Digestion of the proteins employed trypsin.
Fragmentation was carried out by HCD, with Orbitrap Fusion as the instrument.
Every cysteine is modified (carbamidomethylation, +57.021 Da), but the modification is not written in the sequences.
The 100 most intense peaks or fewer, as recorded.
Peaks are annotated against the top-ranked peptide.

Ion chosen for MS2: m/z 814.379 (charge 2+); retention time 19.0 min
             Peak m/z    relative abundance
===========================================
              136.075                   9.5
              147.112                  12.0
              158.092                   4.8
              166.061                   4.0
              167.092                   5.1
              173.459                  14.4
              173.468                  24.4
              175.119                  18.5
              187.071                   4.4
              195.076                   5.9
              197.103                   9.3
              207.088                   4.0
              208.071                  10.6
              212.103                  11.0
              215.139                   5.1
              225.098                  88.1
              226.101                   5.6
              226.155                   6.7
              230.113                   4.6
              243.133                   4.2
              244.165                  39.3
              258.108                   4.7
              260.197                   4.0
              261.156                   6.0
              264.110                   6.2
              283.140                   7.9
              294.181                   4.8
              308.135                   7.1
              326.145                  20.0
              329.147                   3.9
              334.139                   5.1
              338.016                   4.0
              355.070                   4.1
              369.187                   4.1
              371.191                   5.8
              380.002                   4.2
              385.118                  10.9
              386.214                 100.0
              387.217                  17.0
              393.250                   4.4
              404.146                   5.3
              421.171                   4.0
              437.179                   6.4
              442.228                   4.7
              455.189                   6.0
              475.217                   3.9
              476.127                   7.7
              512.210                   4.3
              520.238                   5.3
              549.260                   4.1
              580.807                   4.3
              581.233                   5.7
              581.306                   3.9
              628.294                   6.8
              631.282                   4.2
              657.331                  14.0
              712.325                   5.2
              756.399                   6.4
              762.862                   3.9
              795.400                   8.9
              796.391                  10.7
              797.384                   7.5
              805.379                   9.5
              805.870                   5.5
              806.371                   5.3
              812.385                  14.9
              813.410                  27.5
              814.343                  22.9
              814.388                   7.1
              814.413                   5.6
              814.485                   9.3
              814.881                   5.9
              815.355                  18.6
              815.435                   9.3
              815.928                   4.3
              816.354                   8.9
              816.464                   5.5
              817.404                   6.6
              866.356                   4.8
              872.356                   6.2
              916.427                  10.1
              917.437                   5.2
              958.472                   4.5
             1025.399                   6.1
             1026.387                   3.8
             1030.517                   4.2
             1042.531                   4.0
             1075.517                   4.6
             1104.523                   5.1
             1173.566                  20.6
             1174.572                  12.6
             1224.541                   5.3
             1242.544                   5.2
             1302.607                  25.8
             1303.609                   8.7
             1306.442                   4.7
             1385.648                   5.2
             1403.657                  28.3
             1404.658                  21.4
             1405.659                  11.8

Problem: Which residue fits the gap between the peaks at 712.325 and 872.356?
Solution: With a residue mass of 160.031, cysteine (C) with carbamidomethylation matches the gap of 160.031.

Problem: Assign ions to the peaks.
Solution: y1 = 175.119, y3 = 386.214, y6 = 657.331, y7 = 756.399, y8 = 916.427, y11 = 1173.566, y12 = 1302.607, y13 = 1403.657, b2 = 225.098, b3 = 326.145, b4 = 455.189, b5 = 512.210, b7 = 712.325, b8 = 872.356, b12 = 1242.544, y1-NH3 = 158.092, y3-NH3 = 369.187, y13-H2O = 1385.648, b2-H2O = 207.088, b3-H2O = 308.135, b4-H2O = 437.179, b6-H2O = 581.233, b12-H2O = 1224.541, a2 = 197.103, p-H2O 2+ = 805.379, p-NH3 2+ = 805.870, internal-EG = 187.071, internal-PN = 212.103, internal-VGVD = 371.191, b2 13C = 226.101, y3 13C = 387.217, p-NH3 2+ 13C = 806.371, y8 13C = 917.437, y11 13C = 1174.572, y12 13C = 1303.609, y13 13C = 1404.658, y13 13C2 = 1405.659

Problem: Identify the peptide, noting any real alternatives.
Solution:
#1 SHTEGSLCVGVDPNR 99%

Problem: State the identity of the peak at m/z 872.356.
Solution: m/z 872.356 is assigned as b8, that is, the first 8 residues (SHTEGSLC), charge 1+.